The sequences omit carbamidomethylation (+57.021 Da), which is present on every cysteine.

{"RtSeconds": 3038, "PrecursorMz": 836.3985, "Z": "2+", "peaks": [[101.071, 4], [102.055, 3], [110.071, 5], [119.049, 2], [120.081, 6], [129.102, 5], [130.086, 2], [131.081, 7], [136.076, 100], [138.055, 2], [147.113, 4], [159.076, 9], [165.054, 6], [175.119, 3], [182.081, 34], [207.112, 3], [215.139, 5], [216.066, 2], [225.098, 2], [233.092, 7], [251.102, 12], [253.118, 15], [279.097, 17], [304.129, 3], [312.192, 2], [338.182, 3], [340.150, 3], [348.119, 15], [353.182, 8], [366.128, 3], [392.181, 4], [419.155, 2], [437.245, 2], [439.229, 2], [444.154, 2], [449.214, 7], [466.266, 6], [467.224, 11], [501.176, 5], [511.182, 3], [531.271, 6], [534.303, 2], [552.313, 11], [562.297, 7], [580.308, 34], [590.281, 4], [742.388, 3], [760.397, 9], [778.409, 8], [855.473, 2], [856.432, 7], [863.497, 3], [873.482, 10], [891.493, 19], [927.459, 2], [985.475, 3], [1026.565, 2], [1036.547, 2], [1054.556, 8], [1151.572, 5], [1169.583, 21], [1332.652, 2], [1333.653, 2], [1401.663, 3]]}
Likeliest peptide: ELSHLPTLYDYSAY
Conf.: very high
Formula: C78H110N16O25
Calculated mass: 1670.7828 Da
Backbone bonds with an ion: 9 of 13
Protein: Complement component C7 (C7, D3YXF5)
Residues: 278-291
Species: Mus musculus
Measured neutral mass: 1670.782 Da
Specificity: one end was not made by the enzyme
Residues the ladder does not order: E1-H4, P6-T7
Explained peaks: a1 102.055, H immonium 110.071, internal-SA-CO 131.081, Y immonium 136.076, internal-SA 159.076, y1 182.081, a2 215.139, internal-SH 225.098, internal-YS-H2O 233.092, internal-YS 251.102, y2 253.118, internal-YD 279.097, internal-LPT 312.192, internal-LSH 338.182, y3 340.150, internal-DYS-H2O 348.119, internal-DYS 366.128, internal-LYD 392.181, b8-H2O++ 437.245, a4 439.229, b4-H2O 449.214, b4 467.224, a5 552.313, b5-H2O 562.297, b5 580.308, internal-PTLYD 590.281, b7-H2O 760.397, b7 778.409, a8 863.497, b8-H2O 873.482, b8 891.493, a9 1026.565, b9-H2O 1036.547, b9 1054.556, b10-H2O 1151.572, b10 1169.583, b11 1332.652, b11 isotope 1333.653, b12-H2O 1401.663

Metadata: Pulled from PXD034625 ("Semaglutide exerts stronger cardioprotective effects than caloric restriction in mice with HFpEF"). Sample species: Mus musculus. Conditions of this sample: material: blood plasma. Proteins were digested with trypsin. Dissociation method: HCD.